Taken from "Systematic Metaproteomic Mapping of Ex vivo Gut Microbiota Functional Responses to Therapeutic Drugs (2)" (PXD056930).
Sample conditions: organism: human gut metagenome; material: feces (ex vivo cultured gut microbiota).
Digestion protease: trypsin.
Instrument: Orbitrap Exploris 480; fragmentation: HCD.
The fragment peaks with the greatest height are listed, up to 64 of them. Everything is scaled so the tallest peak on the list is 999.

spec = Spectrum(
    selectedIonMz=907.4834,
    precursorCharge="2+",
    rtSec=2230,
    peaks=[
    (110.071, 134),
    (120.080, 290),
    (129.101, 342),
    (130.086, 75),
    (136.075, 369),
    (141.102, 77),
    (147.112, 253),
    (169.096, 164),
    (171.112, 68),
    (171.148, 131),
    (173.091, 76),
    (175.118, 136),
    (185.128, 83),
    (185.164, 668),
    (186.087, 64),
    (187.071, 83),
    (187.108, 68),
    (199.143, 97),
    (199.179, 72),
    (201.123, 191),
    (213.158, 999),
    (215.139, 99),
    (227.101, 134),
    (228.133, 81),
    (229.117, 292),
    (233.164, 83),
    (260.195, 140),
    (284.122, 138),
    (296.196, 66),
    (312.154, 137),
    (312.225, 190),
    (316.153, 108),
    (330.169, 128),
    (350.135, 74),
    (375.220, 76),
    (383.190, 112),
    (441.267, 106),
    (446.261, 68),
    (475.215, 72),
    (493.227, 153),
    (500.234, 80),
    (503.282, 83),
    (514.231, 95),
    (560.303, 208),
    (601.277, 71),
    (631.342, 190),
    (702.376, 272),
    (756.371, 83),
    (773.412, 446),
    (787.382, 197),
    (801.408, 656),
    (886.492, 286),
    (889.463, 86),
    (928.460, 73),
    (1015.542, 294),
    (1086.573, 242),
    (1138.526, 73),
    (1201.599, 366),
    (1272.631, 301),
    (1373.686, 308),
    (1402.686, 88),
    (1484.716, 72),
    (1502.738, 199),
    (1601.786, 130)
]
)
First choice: IVVETADAEIAAANADIK (very strong)
Molecular formula: C78H132N20O29
Calculated mass: 1812.9469 Da
Explained intensity: 69%
Fragment ions:
- 147.112: y1 +K
- 260.195: y2 +I
- 375.220: y3 +D
- 446.261: y4 +A
- 560.303: y5 +N
- 631.342: y6 +A
- 702.376: y7 +A
- 773.412: y8 +A
- 886.492: y9 +I
- 1015.542: y10 +E
- 1086.573: y11 +A
- 1201.599: y12 +D
- 1272.631: y13 +A
- 1373.686: y14 +T
- 1502.738: y15 +E
- 1601.786: y16 +V
- 801.408: y16 2+
- 213.158: b2 +IV
- 312.225: b3 +V
- 441.267: b4 +E
- 928.460: b9
- 129.101: y1-H2O
- 130.086: y1-NH3
- 756.371: y8-NH3
- 1484.716: y15-H2O
- 185.164: a2
- 171.148: int VV-CO
- 173.091: int TA
- 185.128: int IA
- 186.087: int AN
- 187.071: int AD
- 199.143: int VV
- 201.123: int VE-CO
- 229.117: int VE